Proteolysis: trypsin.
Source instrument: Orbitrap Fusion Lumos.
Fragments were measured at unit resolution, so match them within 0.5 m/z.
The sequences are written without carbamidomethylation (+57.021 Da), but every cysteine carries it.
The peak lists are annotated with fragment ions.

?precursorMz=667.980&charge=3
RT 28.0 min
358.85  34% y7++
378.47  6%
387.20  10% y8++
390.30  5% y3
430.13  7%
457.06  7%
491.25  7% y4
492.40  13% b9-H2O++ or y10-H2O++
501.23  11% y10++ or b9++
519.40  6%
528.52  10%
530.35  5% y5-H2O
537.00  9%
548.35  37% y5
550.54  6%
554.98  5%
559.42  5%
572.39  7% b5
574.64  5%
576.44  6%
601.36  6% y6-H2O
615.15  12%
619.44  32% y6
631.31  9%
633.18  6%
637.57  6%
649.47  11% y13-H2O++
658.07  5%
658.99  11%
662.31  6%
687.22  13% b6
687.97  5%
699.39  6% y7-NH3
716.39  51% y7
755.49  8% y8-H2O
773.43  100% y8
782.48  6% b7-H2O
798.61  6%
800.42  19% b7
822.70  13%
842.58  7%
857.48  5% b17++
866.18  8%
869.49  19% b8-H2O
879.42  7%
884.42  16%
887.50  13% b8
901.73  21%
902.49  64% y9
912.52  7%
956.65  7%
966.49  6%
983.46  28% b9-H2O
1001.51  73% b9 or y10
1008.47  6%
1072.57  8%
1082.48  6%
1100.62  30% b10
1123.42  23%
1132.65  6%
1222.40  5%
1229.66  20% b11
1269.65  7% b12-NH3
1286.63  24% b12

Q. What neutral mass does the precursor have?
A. 2000.918 Da; that is (m/z − 1.00728) times 3.

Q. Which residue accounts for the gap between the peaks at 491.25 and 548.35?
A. The match is glycine (G): gap 57.10, residue mass 57.02.

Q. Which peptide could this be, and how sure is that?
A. ASFEHDLSNVEGPAGTTNR
Confidence in the match: near certain

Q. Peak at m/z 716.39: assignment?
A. It is y7 at m/z 716.39: the last 7 residues (PAGTTNR), charge 1+.